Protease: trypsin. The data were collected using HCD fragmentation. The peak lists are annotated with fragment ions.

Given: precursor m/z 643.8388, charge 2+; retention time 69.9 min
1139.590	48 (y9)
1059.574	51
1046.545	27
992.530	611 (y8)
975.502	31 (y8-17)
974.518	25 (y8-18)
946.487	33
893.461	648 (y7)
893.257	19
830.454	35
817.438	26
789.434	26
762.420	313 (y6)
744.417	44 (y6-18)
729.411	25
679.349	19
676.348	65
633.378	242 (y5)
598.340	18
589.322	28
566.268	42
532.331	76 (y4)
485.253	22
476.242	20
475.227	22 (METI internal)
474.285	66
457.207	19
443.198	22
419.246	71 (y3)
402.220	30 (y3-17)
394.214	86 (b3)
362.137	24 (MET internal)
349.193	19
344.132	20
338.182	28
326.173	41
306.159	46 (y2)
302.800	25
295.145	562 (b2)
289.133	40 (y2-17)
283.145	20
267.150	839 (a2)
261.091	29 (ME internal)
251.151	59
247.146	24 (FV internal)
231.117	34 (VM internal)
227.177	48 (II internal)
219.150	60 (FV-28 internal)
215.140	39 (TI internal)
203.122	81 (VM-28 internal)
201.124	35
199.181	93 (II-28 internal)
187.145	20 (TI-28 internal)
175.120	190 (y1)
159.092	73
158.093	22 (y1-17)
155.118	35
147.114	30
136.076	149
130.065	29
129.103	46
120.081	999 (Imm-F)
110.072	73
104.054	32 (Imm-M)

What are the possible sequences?
FFVMETIIMR
Certainty: high, 99%